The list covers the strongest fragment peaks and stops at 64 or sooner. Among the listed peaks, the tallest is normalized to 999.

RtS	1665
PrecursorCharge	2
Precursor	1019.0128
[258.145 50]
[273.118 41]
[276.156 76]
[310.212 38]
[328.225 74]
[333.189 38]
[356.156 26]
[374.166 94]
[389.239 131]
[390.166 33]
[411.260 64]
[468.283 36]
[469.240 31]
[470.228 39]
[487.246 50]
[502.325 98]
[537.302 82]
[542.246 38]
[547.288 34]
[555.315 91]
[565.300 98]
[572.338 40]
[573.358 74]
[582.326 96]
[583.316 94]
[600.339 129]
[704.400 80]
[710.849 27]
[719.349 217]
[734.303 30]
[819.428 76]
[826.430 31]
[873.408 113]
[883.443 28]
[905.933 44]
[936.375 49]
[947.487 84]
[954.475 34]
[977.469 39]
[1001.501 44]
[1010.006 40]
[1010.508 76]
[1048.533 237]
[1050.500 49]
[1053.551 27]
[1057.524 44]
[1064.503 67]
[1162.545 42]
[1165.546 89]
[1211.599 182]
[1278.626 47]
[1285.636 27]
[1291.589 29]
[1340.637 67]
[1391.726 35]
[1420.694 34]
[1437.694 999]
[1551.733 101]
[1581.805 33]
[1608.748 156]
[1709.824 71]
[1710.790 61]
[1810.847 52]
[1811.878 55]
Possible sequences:
1) LLTTGNPEYTQDMALLEK (secure)
Modified residues: none
Elemental formula: C89H145N21O31S
Calculated monoisotopic mass: 2036.0136 Da
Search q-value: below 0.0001
Taxon: Myxococcus xanthus
Observed mass: 2036.011 Da
Peak identities: 276.156 is y2; 389.239 is y3; 502.325 is y4; 573.358 is y5; 704.400 is y6; 819.428 is y7; 947.487 is y8; 1048.533 is y9; 1211.599 is y10; 1340.637 is y11; 1437.694 is y12; 719.349 is y12²⁺; 1551.733 is y13; 1608.748 is y14; 1709.824 is y15; 1810.847 is y16; 905.933 is y16²⁺; 328.225 is b3; 600.339 is b6; 826.430 is b8; 258.145 is y2-H2O; 310.212 is b3-H2O; 411.260 is b4-H2O; 468.283 is b5-H2O; 582.326 is b6-H2O; 583.316 is b6-NH3; 572.338 is a6; 1010.006 is precursor-H2O²⁺; 1010.508 is precursor-NH3²⁺; 273.118 is internal TGN; 374.166 is internal TTGN; 390.166 is internal PEY; 734.303 is internal PEYTQD

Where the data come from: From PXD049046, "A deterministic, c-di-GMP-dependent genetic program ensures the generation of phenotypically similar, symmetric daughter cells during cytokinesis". The sample derives from Myxococcus xanthus. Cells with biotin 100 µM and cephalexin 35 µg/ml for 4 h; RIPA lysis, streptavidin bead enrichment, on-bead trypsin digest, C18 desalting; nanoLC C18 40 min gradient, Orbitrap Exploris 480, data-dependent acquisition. Sample conditions: material: cells; treatment: biotin 100 µM and cephalexin 35 µg/ml; time: 4 h; medium: 1% CTT liquid medium; extract: streptavidin enrichment of biotinylated proteins, on-bead tryptic digest. Proteins were subjected to digestion with trypsin. Instrument: Orbitrap Exploris 480, HCD.